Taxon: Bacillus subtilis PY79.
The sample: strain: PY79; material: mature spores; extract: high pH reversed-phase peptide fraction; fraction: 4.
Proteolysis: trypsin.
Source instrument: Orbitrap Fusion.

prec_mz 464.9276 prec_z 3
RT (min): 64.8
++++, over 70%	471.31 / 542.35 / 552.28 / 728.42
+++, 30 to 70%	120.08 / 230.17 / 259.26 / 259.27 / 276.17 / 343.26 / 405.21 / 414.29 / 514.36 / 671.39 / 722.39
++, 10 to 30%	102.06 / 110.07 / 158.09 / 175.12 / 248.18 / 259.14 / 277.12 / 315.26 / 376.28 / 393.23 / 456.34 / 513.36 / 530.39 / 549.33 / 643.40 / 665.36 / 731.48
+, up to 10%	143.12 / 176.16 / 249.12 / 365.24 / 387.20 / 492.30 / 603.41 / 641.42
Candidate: [+229.1629]-LAGAEGLFETR [99%]
Formula: C59[13C]4H102N15[15N]O19
Theoretical neutral mass: 1391.7612 Da
Precursor error: -0.1 ppm
Intensity explained: 77%
Backbone bonds with an ion: 10 of 10
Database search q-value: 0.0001
Peak labels:
| m/z | ion |
|---|---|
| 102.06 | immonium E |
| 120.08 | immonium F |
| 158.09 | y1-NH3 |
| 175.12 | y1 |
| 230.17 | whole tag |
| 249.12 | internal FE-CO |
| 259.14 | y2-NH3 |
| 276.17 | y2 |
| 277.12 | internal FE |
| 315.26 | a1 |
| 343.26 | b1 |
| 387.20 | y3-H2O |
| 405.21 | y3 |
| 414.29 | b2 |
| 471.31 | b3 |
| 514.36 | a4 |
| 542.35 | b4 |
| 552.28 | y4 |
| 643.40 | a5 |
| 665.36 | y5 |
| 671.39 | b5 |
| 722.39 | y6 |
| 728.42 | b6 |